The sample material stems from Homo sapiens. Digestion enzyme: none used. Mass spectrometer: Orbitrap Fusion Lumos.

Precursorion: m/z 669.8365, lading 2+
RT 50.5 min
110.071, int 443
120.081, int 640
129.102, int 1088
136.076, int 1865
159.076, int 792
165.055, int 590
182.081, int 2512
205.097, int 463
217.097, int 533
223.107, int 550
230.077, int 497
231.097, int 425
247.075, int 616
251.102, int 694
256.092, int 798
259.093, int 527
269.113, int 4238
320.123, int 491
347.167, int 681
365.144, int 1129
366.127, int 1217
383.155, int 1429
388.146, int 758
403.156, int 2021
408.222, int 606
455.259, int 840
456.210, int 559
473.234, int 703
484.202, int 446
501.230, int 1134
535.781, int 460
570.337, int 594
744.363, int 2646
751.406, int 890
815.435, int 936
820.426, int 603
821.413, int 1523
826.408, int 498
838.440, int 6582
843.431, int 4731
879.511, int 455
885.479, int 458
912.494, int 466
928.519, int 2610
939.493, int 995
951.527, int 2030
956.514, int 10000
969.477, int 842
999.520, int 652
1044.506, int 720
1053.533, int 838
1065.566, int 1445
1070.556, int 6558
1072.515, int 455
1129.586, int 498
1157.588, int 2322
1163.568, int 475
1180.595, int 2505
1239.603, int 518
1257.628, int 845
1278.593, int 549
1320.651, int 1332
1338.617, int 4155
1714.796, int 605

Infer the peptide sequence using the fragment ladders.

With m/z 669.8365 and charge 2+, the precursor has a neutral mass of 1337.658 Da.

We read the y series from the C-terminus, starting from water plus a proton (19.018):
y1 182.081: +163.063 = Y
y2 269.113: +87.032 = S
y3 383.155: +114.042 = N
y ion 751.406: +368.251 = residues not identified by this step
y ion 838.440: +87.034 = S
y ion 951.527: +113.087 = L/I
y ion 1065.566: +114.039 = N
y ion 1180.595: +115.029 = D
Remaining mass between the last y ion and MH+: 158.07 = tentatively A + S, or G + T, order unknown

Take a proton (1.007) as the start and read the b series from the N-terminus:
b2 159.076: +158.069 = tentatively A + S, or G + T, order unknown
b4 388.146: +229.070 = tentatively D + N, order unknown
b5 501.230: +113.084 = L/I
b7 744.363: +243.133 = tentatively D + K, or R + S, order unknown
b8 843.431: +99.068 = V
b9 956.514: +113.083 = L/I
b10 1070.556: +114.042 = N
b11 1157.588: +87.032 = S
The whole peptide (MH+ - H2O) lies 163.07 above the last b ion, matching Y

Across the two ladders, b 744.363 to the complement of y 751.406: 156.10 = R

Result: (158.069 Da)DNLSRVLNSY, incomplete where a mass is shown. L stands for leucine or isoleucine, which have the same mass.

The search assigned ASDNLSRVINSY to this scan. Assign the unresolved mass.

AS accounts for the 158.069 gap (calc. 158.069).
Calculated mass 1337.658 Da; observed 1337.658 Da.

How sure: 99%
Explained peaks: y_1 = 182.081, y_2 = 269.113, y_3 = 383.155, y_6 = 751.406, y_7 = 838.440, y_8 = 951.527, y_9 = 1065.566, y_10 = 1180.595, b_2 = 159.076, b_4 = 388.146, b_5 = 501.230, b_7 = 744.363, b_8 = 843.431, b_9 = 956.514, b_10 = 1070.556, b_10 2+ = 535.781, b_11 = 1157.588, y_2-H2O = 251.102, y_3-H2O = 365.144, y_3-NH3 = 366.127, y_7-H2O = 820.426, y_7-NH3 = 821.413, y_10-NH3 = 1163.568, b_3-H2O = 256.092, b_5-NH3 = 484.202, b_8-NH3 = 826.408, b_9-NH3 = 939.493, b_10-NH3 = 1053.533, a_5 = 473.234, a_8 = 815.435, a_9 = 928.519, internal DN = 230.077, imm. Y = 136.076